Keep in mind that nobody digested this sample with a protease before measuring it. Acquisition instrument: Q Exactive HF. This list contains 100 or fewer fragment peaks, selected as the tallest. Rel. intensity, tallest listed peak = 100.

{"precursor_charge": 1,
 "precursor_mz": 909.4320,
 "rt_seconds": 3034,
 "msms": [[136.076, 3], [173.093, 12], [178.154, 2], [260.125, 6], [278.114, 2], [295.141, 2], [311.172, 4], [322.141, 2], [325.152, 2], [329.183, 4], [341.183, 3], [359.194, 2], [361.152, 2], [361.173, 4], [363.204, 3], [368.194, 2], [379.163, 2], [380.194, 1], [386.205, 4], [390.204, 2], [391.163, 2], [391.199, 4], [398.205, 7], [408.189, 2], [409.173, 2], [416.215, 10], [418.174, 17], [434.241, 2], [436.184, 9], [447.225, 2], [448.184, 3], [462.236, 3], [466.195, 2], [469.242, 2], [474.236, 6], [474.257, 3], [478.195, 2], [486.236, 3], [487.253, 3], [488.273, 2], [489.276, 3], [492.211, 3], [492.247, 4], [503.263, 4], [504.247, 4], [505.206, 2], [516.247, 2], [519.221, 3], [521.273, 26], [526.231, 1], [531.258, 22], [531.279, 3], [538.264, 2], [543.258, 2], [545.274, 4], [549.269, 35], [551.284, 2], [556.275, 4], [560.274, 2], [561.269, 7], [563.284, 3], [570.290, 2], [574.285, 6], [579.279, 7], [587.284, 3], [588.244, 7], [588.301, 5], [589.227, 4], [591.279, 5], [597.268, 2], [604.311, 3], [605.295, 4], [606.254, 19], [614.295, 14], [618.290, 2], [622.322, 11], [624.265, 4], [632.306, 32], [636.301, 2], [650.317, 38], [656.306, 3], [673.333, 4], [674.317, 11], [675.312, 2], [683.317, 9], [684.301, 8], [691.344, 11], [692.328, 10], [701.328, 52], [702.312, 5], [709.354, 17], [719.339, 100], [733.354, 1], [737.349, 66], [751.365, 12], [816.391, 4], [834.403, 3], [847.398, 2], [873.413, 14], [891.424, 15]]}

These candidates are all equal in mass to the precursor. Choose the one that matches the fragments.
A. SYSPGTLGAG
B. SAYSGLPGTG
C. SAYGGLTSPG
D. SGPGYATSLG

(C)
Matched b and y ions: 2 for A, 8 for B, 14 for C and 1 for D.

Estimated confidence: near certain, 99%
Marked peaks: y2 (173.093) | y3 (260.125) | y4 (361.173) | y5 (474.257) | y6 (531.279) | y7 (588.301) | y8 (751.365) | b3 (322.141) | b4 (379.163) | b5 (436.184) | b6 (549.269) | b7 (650.317) | b8 (737.349) | b9 (834.403) | y7-H2O (570.290) | y8-H2O (733.354) | b5-H2O (418.174) | b6-H2O (531.258) | b7-H2O (632.306) | b8-H2O (719.339) | b9-H2O (816.391) | a5 (408.189) | a6 (521.273) | a7 (622.322) | a8 (709.354) | parent-H2O (891.424) | internal YGG (278.114) | internal GGLT (329.183) | internal GLTS (359.194) | internal YGGL (391.199) | immonium Y (136.076)